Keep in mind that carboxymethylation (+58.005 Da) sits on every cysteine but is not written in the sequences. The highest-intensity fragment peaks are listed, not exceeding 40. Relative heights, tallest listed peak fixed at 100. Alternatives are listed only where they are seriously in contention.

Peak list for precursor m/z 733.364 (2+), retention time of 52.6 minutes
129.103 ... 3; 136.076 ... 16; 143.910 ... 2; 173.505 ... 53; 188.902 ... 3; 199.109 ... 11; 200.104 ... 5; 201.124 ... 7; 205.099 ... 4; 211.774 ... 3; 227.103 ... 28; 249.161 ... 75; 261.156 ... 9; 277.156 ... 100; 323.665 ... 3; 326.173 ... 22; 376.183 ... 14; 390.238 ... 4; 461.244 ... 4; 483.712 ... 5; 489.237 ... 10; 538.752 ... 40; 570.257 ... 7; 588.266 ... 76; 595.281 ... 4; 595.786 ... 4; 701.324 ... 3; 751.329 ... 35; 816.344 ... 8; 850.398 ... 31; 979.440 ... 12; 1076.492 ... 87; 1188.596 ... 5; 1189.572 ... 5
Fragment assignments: y1-18 129.103 | immonium Y 136.076 | int. PE-28 199.109 | int. PE 227.103 | a2 249.161 | y3 261.156 | b2 277.156 | int. PEV 326.173 | y4 376.183 | b3 390.238 | int. PEVY 489.237 | y10(2+) 538.752 | y6-18 570.257 | y6 588.266 | y7 751.329 | y8 850.398 | y9 979.440 | y10 1076.492 | y11 1189.572
Putative peptide: LYIPEVYPDDGGK
Confidence: 99%
Other candidates: none
Formula: C68H100N14O22; Calculated mass: 1464.7137 Da; Explained intensity: 84%; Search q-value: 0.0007; Source protein: Twitchin (MEDL_6078, A0A8S3Q6B2); Location: 689-701

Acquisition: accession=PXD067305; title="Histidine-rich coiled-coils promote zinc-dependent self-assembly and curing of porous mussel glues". The sample is from Mytilus edulis. Proteins were cut into peptides with trypsin. Note that the instrument was Orbitrap Fusion.